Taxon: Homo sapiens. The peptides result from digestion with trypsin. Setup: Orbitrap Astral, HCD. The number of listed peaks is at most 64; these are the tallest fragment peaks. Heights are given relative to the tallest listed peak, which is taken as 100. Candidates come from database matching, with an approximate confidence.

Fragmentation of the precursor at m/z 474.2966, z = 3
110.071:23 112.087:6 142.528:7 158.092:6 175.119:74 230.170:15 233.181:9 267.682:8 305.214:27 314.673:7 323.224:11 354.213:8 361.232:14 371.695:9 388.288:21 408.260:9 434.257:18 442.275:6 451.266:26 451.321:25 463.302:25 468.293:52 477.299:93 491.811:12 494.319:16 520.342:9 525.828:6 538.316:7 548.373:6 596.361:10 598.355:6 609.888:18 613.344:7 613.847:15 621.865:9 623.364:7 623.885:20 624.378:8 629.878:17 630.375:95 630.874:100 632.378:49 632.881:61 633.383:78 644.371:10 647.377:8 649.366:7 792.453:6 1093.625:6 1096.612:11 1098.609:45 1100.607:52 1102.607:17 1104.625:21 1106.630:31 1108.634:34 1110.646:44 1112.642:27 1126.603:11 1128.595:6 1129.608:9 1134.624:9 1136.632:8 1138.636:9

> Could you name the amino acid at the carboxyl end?
Residue: arginine (R).

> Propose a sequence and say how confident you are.
[TMTpro]-ESK[TMTpro]PPVR
Confidence in the match: 0.90

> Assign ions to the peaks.
175.12: y1; 468.29: y4; 494.32: y6++; 434.26: b1; 477.30: b3++; 525.83: b4++; 623.89: b6++; 158.09: y1-NH3; 354.21: y3-NH3; 451.27: y4-NH3; 112.09: immonium R-NH3; 305.21: cleaved tag

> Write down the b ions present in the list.
b1, b3, b4 and b6.

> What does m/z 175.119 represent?
m/z 175.119 is y1: the last residue (R), charge 1+.